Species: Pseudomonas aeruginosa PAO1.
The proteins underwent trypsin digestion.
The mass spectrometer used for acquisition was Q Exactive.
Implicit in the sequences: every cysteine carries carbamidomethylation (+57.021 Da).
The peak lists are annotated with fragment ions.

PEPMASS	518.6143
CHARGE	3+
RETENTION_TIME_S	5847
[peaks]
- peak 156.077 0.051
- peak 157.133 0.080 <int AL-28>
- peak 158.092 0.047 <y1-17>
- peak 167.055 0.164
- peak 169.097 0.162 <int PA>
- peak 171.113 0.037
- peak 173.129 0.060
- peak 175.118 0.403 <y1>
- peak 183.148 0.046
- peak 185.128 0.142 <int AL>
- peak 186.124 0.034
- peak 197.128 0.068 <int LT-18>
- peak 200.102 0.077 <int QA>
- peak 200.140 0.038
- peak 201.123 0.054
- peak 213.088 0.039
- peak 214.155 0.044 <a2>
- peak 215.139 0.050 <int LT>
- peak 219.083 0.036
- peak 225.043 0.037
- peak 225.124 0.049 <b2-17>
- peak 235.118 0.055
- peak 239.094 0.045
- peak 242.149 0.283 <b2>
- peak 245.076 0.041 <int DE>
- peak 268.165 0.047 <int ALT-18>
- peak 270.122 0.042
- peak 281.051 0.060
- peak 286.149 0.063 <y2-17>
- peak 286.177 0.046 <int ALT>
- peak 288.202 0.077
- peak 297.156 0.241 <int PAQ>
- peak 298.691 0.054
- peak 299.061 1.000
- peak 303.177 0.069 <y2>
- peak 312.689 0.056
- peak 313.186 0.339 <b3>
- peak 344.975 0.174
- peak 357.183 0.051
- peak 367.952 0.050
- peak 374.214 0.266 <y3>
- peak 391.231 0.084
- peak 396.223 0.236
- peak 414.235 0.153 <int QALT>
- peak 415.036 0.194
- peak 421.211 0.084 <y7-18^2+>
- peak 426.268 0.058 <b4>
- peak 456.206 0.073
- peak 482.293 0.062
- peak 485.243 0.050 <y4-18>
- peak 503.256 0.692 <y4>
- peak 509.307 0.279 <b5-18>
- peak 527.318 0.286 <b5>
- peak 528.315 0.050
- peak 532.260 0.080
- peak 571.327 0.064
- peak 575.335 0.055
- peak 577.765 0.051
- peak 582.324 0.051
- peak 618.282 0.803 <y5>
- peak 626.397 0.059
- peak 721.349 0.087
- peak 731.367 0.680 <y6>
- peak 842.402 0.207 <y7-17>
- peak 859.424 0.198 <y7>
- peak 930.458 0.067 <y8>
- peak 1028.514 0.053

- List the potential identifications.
  LQALTPAQLDEAQR - 99%

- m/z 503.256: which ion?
  m/z 503.256 corresponds to y4, i.e. the last 4 residues (EAQR), charge 1+.

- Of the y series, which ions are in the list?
  y1, y2, y3, y4, y5, y6, y7 and y8.